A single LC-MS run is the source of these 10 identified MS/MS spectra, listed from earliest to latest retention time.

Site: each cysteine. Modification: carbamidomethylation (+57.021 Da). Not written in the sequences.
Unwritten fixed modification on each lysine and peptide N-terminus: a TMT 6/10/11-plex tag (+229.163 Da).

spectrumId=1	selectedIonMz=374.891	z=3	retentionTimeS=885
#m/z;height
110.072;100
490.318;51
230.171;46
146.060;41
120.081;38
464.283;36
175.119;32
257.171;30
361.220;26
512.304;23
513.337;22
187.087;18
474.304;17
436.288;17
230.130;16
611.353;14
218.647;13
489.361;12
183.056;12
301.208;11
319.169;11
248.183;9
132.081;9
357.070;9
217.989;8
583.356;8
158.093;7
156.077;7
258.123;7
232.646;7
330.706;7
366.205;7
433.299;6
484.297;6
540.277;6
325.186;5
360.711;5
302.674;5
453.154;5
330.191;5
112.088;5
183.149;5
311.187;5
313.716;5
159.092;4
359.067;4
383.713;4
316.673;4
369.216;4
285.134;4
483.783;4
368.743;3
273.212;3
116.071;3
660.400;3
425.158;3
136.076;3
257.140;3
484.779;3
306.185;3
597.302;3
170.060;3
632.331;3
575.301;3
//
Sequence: APNHLSVR [0.98]
Modifications: only the fixed ones
Explained intensity: 36%
Source protein: Probable N-acetyltransferase 14 (Nat14, A6KNQ5)
Marked peaks:
- 175.119: y1
- 361.220: y3
- 474.304: y4
- 306.185: y5++
- 301.208: b1
- 512.304: b3
- 325.186: b4++
- 158.093: y1-NH3
- 632.331: b4-NH3
- 316.673: b4-NH3++
- 273.212: a1
- 369.216: parent-NH3+++
- 110.072: H immonium
- 112.088: R-NH3 immonium
- 230.171: tag ion

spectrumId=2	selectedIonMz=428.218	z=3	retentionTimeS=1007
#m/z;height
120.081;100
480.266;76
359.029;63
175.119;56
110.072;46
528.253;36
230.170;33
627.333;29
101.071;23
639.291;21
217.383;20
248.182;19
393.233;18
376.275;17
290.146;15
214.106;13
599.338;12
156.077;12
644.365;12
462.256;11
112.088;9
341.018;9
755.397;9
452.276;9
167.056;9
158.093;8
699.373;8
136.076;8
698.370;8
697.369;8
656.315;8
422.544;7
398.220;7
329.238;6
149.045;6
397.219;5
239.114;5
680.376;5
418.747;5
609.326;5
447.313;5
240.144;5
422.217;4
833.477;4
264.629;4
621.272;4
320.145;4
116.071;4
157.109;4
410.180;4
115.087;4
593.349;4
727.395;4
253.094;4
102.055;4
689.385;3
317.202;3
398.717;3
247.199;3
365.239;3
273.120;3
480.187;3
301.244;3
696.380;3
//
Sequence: YSFQTHDR [0.99]
Modifications: only the fixed ones
Explained intensity: 68%
Source protein: RAC-alpha serine/threonine-protein kinase (Akt1, P47196)
Marked peaks:
- 175.119: y1
- 290.146: y2
- 214.106: y3++
- 528.253: y4
- 264.629: y4++
- 656.315: y5
- 393.233: b1
- 480.266: b2
- 627.333: b3
- 755.397: b4
- 157.109: y1-H2O
- 158.093: y1-NH3
- 273.120: y2-NH3
- 410.180: y3-NH3
- 639.291: y5-NH3
- 320.145: y5-NH3++
- 462.256: b2-H2O
- 609.326: b3-H2O
- 365.239: a1
- 452.276: a2
- 599.338: a3
- 727.395: a4
- 422.217: parent-H2O+++
- 422.544: parent-NH3+++
- 239.114: internal-TH
- 253.094: internal-HD
- 101.071: Q immonium
- 110.072: H immonium
- 112.088: R-NH3 immonium
- 120.081: F immonium
- 136.076: Y immonium
- 230.170: tag ion

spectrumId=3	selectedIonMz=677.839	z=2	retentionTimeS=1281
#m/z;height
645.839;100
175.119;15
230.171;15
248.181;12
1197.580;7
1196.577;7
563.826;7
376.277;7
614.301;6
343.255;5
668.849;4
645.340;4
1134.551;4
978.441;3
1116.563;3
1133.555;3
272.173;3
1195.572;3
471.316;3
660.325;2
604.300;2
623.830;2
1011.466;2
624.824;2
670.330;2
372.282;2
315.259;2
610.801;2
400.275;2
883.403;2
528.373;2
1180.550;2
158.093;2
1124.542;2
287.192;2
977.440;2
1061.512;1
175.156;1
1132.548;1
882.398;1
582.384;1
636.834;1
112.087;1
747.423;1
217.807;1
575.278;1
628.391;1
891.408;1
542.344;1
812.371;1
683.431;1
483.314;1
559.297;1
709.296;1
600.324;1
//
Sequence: GLM[Oxidation]VTCGTDR [0.90]
Modifications: oxidation on M3
Explained intensity: 56%
Source protein: WD repeat and FYVE domain-containing protein 1 (Wdfy1, A0A0G2K3L8)
Marked peaks:
- 175.119: y1
- 709.296: y6
- 287.192: b1
- 400.275: b2
- 747.423: b5
- 1180.550: b9
- 158.093: y1-NH3
- 483.314: b3-CH4SO
- 582.384: b4-CH4SO
- 683.431: b5-CH4SO
- 1116.563: b9-CH4SO
- 372.282: a2
- 645.839: parent-CH4SO++
- 112.087: R-NH3 immonium
- 230.171: tag ion

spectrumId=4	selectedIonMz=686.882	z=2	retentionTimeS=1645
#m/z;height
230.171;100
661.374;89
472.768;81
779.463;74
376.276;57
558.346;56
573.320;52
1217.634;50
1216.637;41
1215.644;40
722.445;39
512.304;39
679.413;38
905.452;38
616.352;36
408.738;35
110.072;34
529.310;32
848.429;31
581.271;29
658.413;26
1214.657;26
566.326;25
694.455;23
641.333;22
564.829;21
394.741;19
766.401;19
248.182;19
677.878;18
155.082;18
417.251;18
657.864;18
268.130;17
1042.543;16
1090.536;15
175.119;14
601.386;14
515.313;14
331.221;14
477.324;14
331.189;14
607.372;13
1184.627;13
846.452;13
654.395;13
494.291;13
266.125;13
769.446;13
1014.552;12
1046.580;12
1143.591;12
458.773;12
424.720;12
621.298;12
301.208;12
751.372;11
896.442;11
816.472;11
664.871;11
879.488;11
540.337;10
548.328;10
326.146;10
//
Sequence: TYLCETK [0.90]
Modifications: only the fixed ones
Explained intensity: 17%
Marked peaks:
- 376.276: y1
- 477.324: y2
- 766.401: y4
- 879.488: y5
- 1042.543: y6
- 331.221: b1
- 494.291: b2
- 607.372: b3
- 896.442: b5
- 677.878: parent-H2O++
- 230.171: tag ion

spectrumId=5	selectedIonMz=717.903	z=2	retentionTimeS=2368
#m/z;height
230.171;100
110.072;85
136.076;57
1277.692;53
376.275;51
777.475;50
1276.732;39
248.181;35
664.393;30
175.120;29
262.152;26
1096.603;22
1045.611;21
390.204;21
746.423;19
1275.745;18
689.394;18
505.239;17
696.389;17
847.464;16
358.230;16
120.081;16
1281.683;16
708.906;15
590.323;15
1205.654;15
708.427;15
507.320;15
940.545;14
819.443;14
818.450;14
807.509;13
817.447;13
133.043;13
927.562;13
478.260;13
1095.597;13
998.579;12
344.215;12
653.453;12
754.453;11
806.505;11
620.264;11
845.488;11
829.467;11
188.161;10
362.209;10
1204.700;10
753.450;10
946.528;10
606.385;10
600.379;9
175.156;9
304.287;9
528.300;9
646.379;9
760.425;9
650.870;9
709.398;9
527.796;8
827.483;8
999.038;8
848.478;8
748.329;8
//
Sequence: CTVVASVLGSGR [0.99]
Modifications: only the fixed ones
Explained intensity: 26%
Source protein: NLR family member X1 (Nlrx1, Q5FVQ8)
Marked peaks:
- 175.120: y1
- 746.423: y8
- 845.488: y9
- 1045.611: y11
- 390.204: b1
- 590.323: b3
- 689.394: b4
- 760.425: b5
- 847.464: b6
- 946.528: b7
- 827.483: y9-H2O
- 362.209: a1
- 708.906: parent-H2O++
- 709.398: parent-NH3++
- 133.043: C(cam) immonium
- 230.171: tag ion

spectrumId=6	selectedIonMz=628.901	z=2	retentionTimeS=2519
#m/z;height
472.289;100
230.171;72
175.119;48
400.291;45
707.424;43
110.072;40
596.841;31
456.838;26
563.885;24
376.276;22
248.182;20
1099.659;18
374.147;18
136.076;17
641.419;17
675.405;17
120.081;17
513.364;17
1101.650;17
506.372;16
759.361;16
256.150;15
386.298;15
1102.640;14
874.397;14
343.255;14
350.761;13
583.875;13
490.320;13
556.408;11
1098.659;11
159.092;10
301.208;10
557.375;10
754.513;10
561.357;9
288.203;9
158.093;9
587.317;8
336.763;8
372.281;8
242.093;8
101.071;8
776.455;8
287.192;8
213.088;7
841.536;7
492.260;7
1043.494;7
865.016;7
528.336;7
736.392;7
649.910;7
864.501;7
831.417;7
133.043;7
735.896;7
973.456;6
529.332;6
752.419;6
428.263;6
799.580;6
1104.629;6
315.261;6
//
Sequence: ALVQLSLQR [0.90]
Modifications: only the fixed ones
Explained intensity: 21%
Marked peaks:
- 175.119: y1
- 301.208: b1
- 513.364: b3
- 641.419: b4
- 754.513: b5
- 841.536: b6
- 158.093: y1-NH3
- 386.298: a2
- 101.071: Q immonium
- 230.171: tag ion

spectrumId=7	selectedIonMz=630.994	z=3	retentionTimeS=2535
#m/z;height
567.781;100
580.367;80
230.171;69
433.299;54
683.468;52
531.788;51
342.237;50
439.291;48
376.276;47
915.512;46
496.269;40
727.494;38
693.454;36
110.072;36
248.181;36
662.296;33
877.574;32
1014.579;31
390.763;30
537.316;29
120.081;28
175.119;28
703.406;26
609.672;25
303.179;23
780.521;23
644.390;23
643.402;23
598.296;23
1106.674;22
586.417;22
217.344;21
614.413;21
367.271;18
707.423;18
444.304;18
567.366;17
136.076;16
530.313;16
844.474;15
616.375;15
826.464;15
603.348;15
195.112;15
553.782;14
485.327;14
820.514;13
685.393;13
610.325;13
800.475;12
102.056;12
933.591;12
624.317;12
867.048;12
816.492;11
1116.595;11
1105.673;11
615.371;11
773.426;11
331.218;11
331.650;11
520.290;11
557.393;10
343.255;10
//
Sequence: AIAMSLGQDIPM[Oxidation]DQR [0.90]
Modifications: oxidation on M12
Explained intensity: 17%
Marked peaks:
- 175.119: y1
- 303.179: y2
- 662.296: y5
- 331.650: y5++
- 485.327: b3
- 616.375: b4
- 703.406: b5
- 816.492: b6
- 1116.595: b9
- 598.296: y5-CH4SO
- 685.393: b5-H2O
- 230.171: tag ion

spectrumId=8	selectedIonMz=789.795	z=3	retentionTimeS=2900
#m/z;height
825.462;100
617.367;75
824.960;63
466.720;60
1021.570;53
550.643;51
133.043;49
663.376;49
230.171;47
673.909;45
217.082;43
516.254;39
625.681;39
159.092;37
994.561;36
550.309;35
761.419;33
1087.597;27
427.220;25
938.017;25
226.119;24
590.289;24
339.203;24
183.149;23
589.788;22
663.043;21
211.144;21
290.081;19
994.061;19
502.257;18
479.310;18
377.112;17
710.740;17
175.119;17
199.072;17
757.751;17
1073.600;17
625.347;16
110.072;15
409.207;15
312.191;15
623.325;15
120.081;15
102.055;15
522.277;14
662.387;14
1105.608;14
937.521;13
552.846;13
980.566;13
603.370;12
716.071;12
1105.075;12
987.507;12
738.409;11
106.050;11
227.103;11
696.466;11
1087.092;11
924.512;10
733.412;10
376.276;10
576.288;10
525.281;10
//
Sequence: KLQEFELPYVSVTSLR [0.90]
Modifications: only the fixed ones
Explained intensity: 20%
Source protein: Sorting nexin-17 (Snx17, Q6AYS6)
Marked peaks:
- 175.119: y1
- 662.387: y6
- 924.512: y8
- 1021.570: y9
- 479.310: b4++
- 552.846: b5++
- 617.367: b6++
- 673.909: b7++
- 102.055: E immonium
- 120.081: F immonium
- 230.171: tag ion

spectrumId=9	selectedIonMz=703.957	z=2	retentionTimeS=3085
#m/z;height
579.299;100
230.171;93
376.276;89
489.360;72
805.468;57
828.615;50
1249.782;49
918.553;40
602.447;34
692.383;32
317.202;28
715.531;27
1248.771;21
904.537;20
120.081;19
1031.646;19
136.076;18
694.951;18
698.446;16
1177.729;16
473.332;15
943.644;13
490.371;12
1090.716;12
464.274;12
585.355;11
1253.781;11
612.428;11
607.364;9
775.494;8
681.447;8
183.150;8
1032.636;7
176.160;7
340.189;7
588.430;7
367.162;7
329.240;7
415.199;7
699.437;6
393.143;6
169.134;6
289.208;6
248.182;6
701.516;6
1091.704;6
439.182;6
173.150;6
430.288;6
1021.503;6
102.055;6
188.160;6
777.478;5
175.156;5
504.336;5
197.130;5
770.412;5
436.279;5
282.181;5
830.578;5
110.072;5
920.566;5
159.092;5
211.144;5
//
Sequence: SFDLLILK [0.99]
Modifications: only the fixed ones
Explained intensity: 64%
Marked peaks:
- 376.276: y1
- 489.360: y2
- 602.447: y3
- 715.531: y4
- 828.615: y5
- 943.644: y6
- 1090.716: y7
- 317.202: b1
- 464.274: b2
- 579.299: b3
- 692.383: b4
- 805.468: b5
- 918.553: b6
- 1031.646: b7
- 289.208: a1
- 436.279: a2
- 777.478: a5
- 694.951: parent-H2O++
- 120.081: F immonium
- 230.171: tag ion

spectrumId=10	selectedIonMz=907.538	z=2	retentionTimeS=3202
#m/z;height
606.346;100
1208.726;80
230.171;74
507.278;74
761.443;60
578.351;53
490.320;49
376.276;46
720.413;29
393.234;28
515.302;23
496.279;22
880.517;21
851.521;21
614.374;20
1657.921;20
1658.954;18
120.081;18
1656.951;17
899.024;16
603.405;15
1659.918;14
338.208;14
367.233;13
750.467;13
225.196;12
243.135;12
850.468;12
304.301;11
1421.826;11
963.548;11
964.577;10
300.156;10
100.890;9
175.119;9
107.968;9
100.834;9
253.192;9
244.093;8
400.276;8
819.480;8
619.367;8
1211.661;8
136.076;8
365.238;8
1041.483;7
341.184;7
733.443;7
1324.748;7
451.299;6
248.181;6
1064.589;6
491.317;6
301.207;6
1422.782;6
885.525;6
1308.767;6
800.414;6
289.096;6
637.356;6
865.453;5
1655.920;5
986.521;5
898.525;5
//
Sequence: YNVPFLTFINK [0.99]
Modifications: only the fixed ones
Explained intensity: 57%
Source protein: Elongation factor G, mitochondrial (Gfm1, Q07803)
Marked peaks:
- 376.276: y1
- 490.320: y2
- 603.405: y3
- 750.467: y4
- 851.521: y5
- 1208.726: y8
- 1421.826: y10
- 393.234: b1
- 507.278: b2
- 606.346: b3
- 850.468: b5
- 963.548: b6
- 1064.589: b7
- 1211.661: b8
- 1324.748: b9
- 733.443: y4-NH3
- 365.238: a1
- 578.351: a3
- 898.525: parent-H2O++
- 899.024: parent-NH3++
- 120.081: F immonium
- 136.076: Y immonium
- 230.171: tag ion

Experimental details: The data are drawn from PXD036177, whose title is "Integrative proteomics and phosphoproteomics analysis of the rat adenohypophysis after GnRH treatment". The sample was taken from Rattus norvegicus. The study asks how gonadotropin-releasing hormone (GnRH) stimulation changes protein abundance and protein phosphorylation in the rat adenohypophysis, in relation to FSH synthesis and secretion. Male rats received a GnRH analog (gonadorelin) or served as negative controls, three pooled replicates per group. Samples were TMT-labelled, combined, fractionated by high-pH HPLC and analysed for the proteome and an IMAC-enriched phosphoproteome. Conditions of this sample: material: adenohypophysis; multiplexed conditions: negative control and GnRH (gonadorelin) treated. The enzyme used for digestion was trypsin. Instrument used: Q Exactive HF. Fragmentation used: HCD.